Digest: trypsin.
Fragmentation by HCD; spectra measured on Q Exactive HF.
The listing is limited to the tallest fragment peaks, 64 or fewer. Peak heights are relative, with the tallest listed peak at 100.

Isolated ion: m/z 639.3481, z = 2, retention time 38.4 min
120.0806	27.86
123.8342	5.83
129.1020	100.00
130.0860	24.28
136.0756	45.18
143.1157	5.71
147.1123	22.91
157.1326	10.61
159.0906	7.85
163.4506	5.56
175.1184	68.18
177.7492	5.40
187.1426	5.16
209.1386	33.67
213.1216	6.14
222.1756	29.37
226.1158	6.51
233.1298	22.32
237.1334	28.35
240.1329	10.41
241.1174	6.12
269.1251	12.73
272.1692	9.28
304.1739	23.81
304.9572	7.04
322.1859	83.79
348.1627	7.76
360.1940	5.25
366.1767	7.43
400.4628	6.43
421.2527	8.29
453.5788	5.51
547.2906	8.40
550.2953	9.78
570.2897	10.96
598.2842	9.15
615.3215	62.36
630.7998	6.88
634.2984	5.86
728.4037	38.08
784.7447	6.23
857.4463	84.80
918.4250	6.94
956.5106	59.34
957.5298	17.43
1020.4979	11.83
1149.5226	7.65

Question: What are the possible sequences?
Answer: ALHVELPSQQR
Est. probability: 99%
Other contenders: nothing close

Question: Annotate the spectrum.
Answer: 175.1184 [y1]; 615.3215 [y5]; 728.4037 [y6]; 857.4463 [y7]; 956.5106 [y8]; 547.2906 [y9++]; 322.1859 [b3]; 421.2527 [b4]; 550.2953 [b5]; 598.2842 [y5-NH3]; 304.1739 [b3-H2O]; 157.1326 [a2]; 209.1386 [int HV-CO]; 237.1334 [int HV]; 348.1627 [int HVE-H2O]; 366.1767 [int HVE]

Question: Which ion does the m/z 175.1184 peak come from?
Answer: At m/z 175.1184 the ion is y1, which denotes the last residue (R), charge 1+.

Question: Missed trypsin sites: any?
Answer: None.

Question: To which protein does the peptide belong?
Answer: UV radiation resistance-associated protein (Uvrag, Q8K245), residues 30 to 40; it is shared, with other genes numbering 1.

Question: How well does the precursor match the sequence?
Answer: The calculated value is m/z 639.3517, and the resulting error is -5.6 ppm.